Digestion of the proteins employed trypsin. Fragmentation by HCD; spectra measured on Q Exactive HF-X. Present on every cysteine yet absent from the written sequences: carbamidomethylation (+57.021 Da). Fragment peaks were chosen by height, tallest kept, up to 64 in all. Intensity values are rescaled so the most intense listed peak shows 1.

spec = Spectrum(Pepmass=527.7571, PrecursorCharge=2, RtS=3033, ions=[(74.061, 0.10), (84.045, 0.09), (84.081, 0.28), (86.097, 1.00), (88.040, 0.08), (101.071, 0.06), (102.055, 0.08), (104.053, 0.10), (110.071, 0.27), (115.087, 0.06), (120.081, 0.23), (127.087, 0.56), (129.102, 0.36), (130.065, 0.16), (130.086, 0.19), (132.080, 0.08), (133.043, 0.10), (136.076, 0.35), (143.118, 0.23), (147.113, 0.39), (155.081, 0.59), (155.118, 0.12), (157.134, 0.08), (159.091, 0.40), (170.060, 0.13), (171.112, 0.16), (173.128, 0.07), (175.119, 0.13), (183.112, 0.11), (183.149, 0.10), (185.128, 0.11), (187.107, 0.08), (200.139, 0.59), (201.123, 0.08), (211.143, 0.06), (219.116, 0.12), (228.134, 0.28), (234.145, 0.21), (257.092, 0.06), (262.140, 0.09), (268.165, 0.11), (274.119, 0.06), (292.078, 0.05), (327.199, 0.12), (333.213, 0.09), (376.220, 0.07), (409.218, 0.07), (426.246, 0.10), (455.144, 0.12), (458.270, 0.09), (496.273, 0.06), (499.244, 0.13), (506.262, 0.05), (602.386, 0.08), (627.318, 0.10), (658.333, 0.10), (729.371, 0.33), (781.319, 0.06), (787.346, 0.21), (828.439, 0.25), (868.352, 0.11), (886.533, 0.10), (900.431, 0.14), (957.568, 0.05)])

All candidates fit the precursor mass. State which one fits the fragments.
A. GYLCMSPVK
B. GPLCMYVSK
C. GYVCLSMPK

B, sequence GPLCMYVSK. Matches (b and y ions) = 2 for A, 10 for B and 2 for C.

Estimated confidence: near certain
Marked peaks: 147.113 is y1 +K, 234.145 is y2 +S, 333.213 is y3 +V, 496.273 is y4 +Y, 627.318 is y5 +M, 787.346 is y6 +C, 900.431 is y7 +L, 499.244 is y8++ +P, 155.081 is b2 +GP, 268.165 is b3 +L, 129.102 is y1-H2O, 130.086 is y1-NH3, 127.087 is a2, 455.144 is int CMY, 84.081 is immonium K-NH3, 86.097 is immonium L/I, 104.053 is immonium M, 133.043 is immonium C(cam), 136.076 is immonium Y